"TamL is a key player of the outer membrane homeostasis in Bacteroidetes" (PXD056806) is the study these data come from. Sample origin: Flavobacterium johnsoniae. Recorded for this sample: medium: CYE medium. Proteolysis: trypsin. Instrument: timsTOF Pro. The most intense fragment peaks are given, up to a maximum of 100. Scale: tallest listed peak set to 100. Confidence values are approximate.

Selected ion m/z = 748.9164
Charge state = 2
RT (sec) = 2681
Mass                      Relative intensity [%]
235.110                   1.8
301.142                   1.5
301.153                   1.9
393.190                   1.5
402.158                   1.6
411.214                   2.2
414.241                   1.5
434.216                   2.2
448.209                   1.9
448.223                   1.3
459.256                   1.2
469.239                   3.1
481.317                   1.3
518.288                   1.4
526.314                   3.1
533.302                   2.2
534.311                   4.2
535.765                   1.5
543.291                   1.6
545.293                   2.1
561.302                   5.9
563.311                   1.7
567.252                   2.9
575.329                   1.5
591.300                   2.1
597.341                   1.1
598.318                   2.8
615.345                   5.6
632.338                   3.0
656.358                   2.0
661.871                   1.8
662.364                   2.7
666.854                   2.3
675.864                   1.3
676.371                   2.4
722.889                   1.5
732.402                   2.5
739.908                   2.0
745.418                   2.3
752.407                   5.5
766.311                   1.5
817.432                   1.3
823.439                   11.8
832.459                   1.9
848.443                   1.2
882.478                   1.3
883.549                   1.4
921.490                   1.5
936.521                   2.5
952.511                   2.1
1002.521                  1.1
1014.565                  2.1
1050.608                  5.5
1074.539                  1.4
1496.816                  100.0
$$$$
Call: GKDFIIAHPSANVK - almost certain, 99%
Modifications: none; Formula: C68H109N19O19; Calculated mass: 1495.8147 Da; Intensity explained: 70%; Neutral mass: 1495.818 Da
Labelled peaks: 518.288 -> y5 | 615.345 -> y6 | 752.407 -> y7 | 823.439 -> y8 | 936.521 -> y9 | 656.358 -> y12(2+) | 301.153 -> b3 | 448.223 -> b4 | 561.302 -> b5 | 745.418 -> b7 | 882.478 -> b8 | 675.864 -> b13(2+) | 414.241 -> y4-NH3 | 597.341 -> y6-H2O | 598.318 -> y6-NH3 | 543.291 -> b5-H2O | 666.854 -> b13-H2O(2+) | 739.908 -> parent-H2O(2+) | 1496.816 -> parent | 393.190 -> int. AHPS | 469.239 -> int. PSANV